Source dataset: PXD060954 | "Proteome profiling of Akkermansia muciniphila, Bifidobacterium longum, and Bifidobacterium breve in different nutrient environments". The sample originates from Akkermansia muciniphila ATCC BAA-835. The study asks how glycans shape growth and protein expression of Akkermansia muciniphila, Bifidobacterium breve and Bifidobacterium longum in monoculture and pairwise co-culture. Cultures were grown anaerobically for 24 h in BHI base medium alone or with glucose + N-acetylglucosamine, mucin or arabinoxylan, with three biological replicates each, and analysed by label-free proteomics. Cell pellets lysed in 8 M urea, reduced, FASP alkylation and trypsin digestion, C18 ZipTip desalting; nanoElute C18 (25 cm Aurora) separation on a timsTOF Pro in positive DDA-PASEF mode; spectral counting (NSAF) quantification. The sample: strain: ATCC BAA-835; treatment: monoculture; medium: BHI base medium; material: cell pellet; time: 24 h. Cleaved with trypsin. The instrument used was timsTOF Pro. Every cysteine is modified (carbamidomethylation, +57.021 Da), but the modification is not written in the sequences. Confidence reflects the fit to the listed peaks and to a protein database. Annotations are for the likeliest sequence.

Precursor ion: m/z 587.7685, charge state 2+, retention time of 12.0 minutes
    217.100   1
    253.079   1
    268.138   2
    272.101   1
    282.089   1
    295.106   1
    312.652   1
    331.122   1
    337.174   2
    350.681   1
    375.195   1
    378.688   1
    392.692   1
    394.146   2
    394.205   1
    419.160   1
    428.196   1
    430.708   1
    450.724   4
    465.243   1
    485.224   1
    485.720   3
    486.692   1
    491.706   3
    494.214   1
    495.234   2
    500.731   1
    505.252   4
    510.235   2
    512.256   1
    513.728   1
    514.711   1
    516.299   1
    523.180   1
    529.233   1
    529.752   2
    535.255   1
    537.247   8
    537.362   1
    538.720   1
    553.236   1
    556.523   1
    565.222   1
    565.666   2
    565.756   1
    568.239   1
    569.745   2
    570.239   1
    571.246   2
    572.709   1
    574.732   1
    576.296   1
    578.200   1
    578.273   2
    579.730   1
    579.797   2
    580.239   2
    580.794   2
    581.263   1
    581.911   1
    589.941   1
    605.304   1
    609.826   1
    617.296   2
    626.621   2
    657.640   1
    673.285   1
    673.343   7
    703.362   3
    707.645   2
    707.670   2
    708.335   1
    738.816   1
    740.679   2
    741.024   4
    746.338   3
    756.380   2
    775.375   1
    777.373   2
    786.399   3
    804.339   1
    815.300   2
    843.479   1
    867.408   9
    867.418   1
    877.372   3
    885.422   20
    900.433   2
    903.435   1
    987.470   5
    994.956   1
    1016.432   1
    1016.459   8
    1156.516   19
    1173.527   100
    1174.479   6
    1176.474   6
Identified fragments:
337.174,y6++
378.688,y7++
419.160,b4
505.252,y4
537.247,y10++
576.296,y5
673.343,y6
756.380,y7
867.418,y8-H2O
885.422,y8
1016.459,y9
Best match: TGMET[Dehydrated]PACGLR
Match probability: 0.85
Calculated monoisotopic mass: 1173.5271 Da
Matched intensity: 17%
Bond coverage: 7 of 10
Protein match: NADH-quinone oxidoreductase subunit J (Amuc_1608, B2ULY4)
Location: 148-158
Residues whose order the peaks leave open: C8-R11